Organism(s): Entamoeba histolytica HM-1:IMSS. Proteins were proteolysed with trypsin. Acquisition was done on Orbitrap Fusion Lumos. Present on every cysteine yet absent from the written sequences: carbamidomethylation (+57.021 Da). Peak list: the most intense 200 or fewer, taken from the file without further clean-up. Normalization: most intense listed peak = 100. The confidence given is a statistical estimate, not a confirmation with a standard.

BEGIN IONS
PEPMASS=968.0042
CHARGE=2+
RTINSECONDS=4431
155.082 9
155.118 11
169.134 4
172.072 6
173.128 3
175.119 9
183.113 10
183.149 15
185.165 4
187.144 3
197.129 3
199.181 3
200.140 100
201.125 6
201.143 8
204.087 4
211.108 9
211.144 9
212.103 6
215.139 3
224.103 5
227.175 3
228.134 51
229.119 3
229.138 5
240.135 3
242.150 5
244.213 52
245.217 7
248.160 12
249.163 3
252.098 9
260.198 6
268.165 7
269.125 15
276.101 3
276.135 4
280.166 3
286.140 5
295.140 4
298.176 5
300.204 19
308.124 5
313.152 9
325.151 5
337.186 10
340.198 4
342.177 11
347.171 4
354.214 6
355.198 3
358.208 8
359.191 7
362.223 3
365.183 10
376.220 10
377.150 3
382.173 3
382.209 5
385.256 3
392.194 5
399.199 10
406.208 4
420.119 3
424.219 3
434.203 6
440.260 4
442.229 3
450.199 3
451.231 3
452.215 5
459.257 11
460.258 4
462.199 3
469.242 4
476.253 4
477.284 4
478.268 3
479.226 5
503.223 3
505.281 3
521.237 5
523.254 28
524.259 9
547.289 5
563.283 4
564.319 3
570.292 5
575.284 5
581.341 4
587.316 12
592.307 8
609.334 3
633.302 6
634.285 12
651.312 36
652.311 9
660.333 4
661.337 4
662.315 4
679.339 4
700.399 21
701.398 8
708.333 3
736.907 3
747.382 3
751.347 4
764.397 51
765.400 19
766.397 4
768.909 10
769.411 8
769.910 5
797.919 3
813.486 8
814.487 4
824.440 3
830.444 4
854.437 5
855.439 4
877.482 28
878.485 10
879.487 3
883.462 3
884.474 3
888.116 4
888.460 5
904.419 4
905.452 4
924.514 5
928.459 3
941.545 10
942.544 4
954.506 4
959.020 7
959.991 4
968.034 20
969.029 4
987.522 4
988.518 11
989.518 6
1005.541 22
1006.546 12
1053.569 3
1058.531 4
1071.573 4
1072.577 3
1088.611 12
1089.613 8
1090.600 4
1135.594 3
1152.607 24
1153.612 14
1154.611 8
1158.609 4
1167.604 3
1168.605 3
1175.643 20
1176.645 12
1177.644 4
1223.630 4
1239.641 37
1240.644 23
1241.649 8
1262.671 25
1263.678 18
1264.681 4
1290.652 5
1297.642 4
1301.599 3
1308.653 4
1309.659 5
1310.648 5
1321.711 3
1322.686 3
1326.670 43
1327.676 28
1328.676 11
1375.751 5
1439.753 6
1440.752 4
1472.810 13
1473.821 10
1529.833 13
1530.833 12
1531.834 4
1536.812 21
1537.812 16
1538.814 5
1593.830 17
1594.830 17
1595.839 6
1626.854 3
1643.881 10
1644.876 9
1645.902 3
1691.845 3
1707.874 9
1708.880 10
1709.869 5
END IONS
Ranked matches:
* NINGPLSSFQILQM[+15.9949]QTK (confidence 99%)
Elemental formula: C84H139N23O27S
Theoretical neutral mass: 1933.9931 Da
Organism: Entamoeba histolytica
Observed mass: 1933.994 Da
Assignments: 155.082 = internal GP, 172.072 = internal NG, 173.128 = internal LS-CO, 183.113 = internal LS-H2O, 183.149 = internal PL-CO, 199.181 = internal IL-CO, 200.140 = a2, 201.125 = internal LS, 201.143 = a2 isotope, 211.108 = b2-NH3, 211.144 = internal PL, 227.175 = internal IL, 228.134 = b2, 229.138 = b2 isotope, 242.150 = internal QI, 248.160 = y2, 249.163 = y2 isotope, 268.165 = internal GPL, 269.125 = internal NGP, 276.101 = internal QM[+15.9949], 276.135 = internal FQ, 280.166 = internal PLS-H2O, 298.176 = internal PLS, 325.151 = b3-NH3, 342.177 = b3, 355.198 = internal GPLS, 358.208 = y3-H2O, 359.191 = y3-NH3, 376.220 = y3, 377.150 = internal M[+15.9949]QT, 382.173 = b4-NH3, 382.209 = internal INGP, 399.199 = b4, 450.199 = internal SSFQ, 459.257 = y4-CH4SO, 460.258 = y4-CH4SO isotope, 476.253 = internal SFQI, 479.226 = b5-NH3, 523.254 = y4, 524.259 = y4 isotope, 581.341 = a6, 587.316 = y5-CH4SO, 592.307 = b6-NH3, 609.334 = b6, 633.302 = y5-H2O, 634.285 = y5-NH3, 651.312 = y5, 652.311 = y5 isotope, 660.333 = internal PLSSFQ, 679.339 = b7-NH3, 700.399 = y6-CH4SO, 701.398 = y6-CH4SO isotope, 736.907 = y13-CH4SO^2+, 764.397 = y6, 765.400 = y6 isotope, 766.397 = y6 2nd isotope, 768.909 = y13^2+, 769.411 = y13^2+ isotope, 769.910 = y13^2+ 2nd isotope, 813.486 = y7-CH4SO, 814.487 = y7-CH4SO isotope, 854.437 = y15^2+, 877.482 = y7, 878.485 = y7 isotope, 879.487 = y7 2nd isotope, 941.545 = y8-CH4SO, 942.544 = y8-CH4SO isotope, 987.522 = y8-H2O, 988.518 = y8-NH3, 989.518 = y8-NH3 isotope, 1005.541 = y8, 1006.546 = y8 isotope, 1058.531 = b10, 1088.611 = y9-CH4SO, 1089.613 = y9-CH4SO isotope, 1152.607 = y9, 1153.612 = y9 isotope, 1154.611 = y9 2nd isotope, 1175.643 = y10-CH4SO, 1176.645 = y10-CH4SO isotope, 1177.644 = y10-CH4SO 2nd isotope, 1239.641 = y10, 1240.644 = y10 isotope, 1241.649 = y10 2nd isotope, 1262.671 = y11-CH4SO, 1263.678 = y11-CH4SO isotope, 1264.681 = y11-CH4SO 2nd isotope, 1308.653 = y11-H2O, 1309.659 = y11-H2O isotope, 1326.670 = y11, 1327.676 = y11 isotope, 1328.676 = y11 2nd isotope, 1375.751 = y12-CH4SO, 1439.753 = y12, 1440.752 = y12 isotope, 1472.810 = y13-CH4SO, 1473.821 = y13-CH4SO isotope, 1529.833 = y14-CH4SO, 1530.833 = y14-CH4SO isotope, 1531.834 = y14-CH4SO 2nd isotope, 1536.812 = y13, 1537.812 = y13 isotope, 1538.814 = y13 2nd isotope, 1593.830 = y14, 1594.830 = y14 isotope, 1595.839 = y14 2nd isotope, 1643.881 = y15-CH4SO, 1644.876 = y15-CH4SO isotope, 1707.874 = y15, 1708.880 = y15 isotope, 1709.869 = y15 2nd isotope